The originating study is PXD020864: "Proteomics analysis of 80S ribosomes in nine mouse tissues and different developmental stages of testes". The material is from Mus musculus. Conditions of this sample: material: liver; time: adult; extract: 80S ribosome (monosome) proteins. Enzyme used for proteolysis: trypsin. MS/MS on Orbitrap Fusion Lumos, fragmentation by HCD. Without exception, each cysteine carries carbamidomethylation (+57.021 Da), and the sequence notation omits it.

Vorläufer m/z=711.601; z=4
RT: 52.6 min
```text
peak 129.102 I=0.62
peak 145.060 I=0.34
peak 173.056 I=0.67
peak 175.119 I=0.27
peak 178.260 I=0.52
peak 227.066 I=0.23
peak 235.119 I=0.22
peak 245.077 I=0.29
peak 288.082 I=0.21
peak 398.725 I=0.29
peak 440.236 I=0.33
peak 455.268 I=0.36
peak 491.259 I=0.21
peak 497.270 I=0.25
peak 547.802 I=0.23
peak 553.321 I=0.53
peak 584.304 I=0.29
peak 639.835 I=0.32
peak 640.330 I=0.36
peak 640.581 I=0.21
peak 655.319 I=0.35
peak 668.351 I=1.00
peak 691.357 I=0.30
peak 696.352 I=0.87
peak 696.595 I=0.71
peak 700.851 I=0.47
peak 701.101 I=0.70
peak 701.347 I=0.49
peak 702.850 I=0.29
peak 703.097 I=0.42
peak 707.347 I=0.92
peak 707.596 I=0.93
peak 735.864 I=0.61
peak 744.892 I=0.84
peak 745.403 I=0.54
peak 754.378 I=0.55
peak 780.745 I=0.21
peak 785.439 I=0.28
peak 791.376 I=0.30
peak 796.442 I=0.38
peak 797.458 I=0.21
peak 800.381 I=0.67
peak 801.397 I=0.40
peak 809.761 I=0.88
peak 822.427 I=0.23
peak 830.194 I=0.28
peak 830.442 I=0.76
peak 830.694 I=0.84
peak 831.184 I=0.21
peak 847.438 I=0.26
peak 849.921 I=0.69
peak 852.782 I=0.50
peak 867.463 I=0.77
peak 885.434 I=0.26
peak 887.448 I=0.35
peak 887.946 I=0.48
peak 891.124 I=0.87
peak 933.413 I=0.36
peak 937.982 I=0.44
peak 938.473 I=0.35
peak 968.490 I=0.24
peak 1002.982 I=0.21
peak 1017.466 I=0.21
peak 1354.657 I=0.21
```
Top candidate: (carb)-EDESIRPFKVETSDEEIKDLHQR 25% / EDESIRPFK(carb)VETSDEEIKDLHQR 15% / something unlisted 60%
Observed mass: 2842.375 Da
What each peak is (first sequence): 145.060 -> a1; 173.056 -> b1; 175.119 -> y1; 288.082 -> b2; 398.725 -> y6++; 440.236 -> y3; 455.268 -> y7++; 553.321 -> y4; 584.304 -> y9++; 639.835 -> y21++++; 668.351 -> y5; 707.347 -> parent-NH3++++; 707.596 -> parent-NH3++++ M+1; 735.864 -> y12++; 780.745 -> y19+++; 791.376 -> y13-H2O++; 796.442 -> y6; 800.381 -> y13++; 809.761 -> y20+++; 849.921 -> y14++; 852.782 -> y21+++; 891.124 -> y22+++; 1017.466 -> b8